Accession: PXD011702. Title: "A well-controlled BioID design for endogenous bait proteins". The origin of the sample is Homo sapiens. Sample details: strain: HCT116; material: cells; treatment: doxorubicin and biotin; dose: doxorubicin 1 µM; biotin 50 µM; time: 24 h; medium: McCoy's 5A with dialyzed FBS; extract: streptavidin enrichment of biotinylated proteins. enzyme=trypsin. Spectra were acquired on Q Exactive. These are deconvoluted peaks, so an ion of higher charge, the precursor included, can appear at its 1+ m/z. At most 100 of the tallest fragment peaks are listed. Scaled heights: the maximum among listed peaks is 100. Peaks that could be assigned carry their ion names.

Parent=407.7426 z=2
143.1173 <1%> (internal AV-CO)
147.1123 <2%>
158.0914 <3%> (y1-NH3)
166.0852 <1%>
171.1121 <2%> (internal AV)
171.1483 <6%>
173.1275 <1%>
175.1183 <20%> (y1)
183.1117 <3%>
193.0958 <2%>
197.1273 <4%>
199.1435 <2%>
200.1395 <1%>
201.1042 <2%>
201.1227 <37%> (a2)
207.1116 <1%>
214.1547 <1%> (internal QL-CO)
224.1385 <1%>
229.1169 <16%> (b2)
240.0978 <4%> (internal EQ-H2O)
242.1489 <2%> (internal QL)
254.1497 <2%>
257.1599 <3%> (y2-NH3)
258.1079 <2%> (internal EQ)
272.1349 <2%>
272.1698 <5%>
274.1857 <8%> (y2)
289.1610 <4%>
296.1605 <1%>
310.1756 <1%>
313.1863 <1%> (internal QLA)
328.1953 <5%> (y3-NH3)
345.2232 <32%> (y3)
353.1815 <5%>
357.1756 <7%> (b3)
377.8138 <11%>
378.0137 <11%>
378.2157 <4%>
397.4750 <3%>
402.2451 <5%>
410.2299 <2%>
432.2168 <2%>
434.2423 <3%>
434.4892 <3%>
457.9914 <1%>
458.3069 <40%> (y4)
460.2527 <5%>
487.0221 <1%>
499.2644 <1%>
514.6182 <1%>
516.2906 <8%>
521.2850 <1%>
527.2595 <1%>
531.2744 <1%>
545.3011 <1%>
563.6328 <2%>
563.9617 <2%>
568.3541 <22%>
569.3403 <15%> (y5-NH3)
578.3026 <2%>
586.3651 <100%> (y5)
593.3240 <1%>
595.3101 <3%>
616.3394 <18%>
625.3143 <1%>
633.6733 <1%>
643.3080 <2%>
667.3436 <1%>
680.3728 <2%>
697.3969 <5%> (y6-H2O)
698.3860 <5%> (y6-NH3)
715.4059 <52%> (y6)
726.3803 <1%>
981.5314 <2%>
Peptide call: VEQLAVR (0.99)
Modified residues: none | Monoisotopic mass: 813.4709 Da | Error: -0.3 ppm | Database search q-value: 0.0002 | Source protein: E3 SUMO-protein ligase RanBP2 (RANBP2, P49792) | Residues: 3017-3023 | Neutral mass: 813.471 Da